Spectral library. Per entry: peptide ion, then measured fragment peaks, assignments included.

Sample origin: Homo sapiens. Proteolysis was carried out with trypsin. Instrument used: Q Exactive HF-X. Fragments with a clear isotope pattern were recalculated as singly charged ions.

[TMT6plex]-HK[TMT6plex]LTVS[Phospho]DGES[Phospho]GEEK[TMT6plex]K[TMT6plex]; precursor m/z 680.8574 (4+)
(110.0712 2) [Imm-H]
(155.1260 2)
(156.1232 3)
(158.1363 2)
(173.1497 3)
(175.1564 2)
(176.1597 3)
(230.1704 24) [tag ion]
(367.2295 3) [b1]
(376.2761 4) [y1]
(641.1259 2)
(724.4875 6) [b2]
(733.5340 3) [y2]
(809.5767 2) [a3]
(837.5717 5) [b3]
(862.5763 4) [y3]
(910.6257 2) [a4]
(920.6079 2) [b4-H2O]
(938.6194 7) [b4]
(997.5637 2)
(1009.6923 2) [a5]
(1037.6876 4) [b5]
(1048.6414 9) [y5]
(1106.7089 4) [b6-H3PO4]
(1221.7371 12) [b7-H3PO4]
(1248.7250 4)
(1280.7552 3)
(1303.7267 15) [y8-H3PO4]
(1407.8031 2) [b9-H3PO4]
(1418.7535 2) [y9-H3PO4]
(1476.8239 3)
(1487.7736 4) [b9-H2O]
(1586.8466 3)
(1674.9810 3)
(1687.8928 2)
(1718.9971 6)
(1741.9509 2)
(1772.0315 2)
(1800.9757 3)
(1844.9624 12)
(1862.9749 2)
(1898.0667 9)
(1924.0822 3)
(1942.0927 8)
(1960.1034 7)
(2158.2356 3)
(2167.2004 3)
(2176.2500 2)
(2210.2051 4)
(2214.2200 4)
(2295.2920 5)
(2313.3030 2)
(2350.3191 12)
(2367.3318 54)
(2385.3435 10)
(2388.3516 8)
(2396.3286 3)
(2466.3118 5)
(2480.4390 2)
(2506.4456 13)
(2524.4580 100)
(2542.4666 54)
(2622.4326 18)
(2640.4446 7)
Conf.: 99%